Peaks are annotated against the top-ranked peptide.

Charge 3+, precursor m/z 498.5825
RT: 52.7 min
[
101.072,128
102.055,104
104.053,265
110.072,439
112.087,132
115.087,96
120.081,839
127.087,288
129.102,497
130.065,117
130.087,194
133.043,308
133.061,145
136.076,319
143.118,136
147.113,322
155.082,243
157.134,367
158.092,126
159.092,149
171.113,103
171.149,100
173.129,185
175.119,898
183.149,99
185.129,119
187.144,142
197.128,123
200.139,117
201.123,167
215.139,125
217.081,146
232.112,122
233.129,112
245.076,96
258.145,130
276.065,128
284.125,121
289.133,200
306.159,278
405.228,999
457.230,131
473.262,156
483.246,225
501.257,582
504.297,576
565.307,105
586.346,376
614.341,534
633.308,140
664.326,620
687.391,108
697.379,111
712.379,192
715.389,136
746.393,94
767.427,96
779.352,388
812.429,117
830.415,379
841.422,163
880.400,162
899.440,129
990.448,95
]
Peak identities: 102.055 is a1, 104.053 is imm. M, 112.087 is imm. R-NH3, 133.043 is imm. C(cam), 158.092 is y1-NH3, 159.092 is imm. W, 175.119 is y1, 289.133 is y2-NH3, 306.159 is y2, 405.228 is y3, 504.297 is y4, 664.326 is y5, 779.352 is y6, 830.415 is b7, 880.400 is y7, 990.448 is b8
Candidate: Q(deam)WGKLTDC(cam)VVMR
Probability: 65%
Other contenders: QWGKLTDC(cam)VVMR via the M+1 peak, probability 25%
A deamidated peptide is hard to tell from a heavier isotope of the unmodified one.
Protein match: Heterogeneous nuclear ribonucleoproteins A2/B1 (HNRNPA2B1, P22626)
Species: Homo sapiens
Measured neutral mass: 1492.726 Da

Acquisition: Taxonomy: Homo sapiens. Recorded for this sample: material: liver tissue; method: LC-MS/MS, Q Exactive HF. The method of fragmentation was HCD.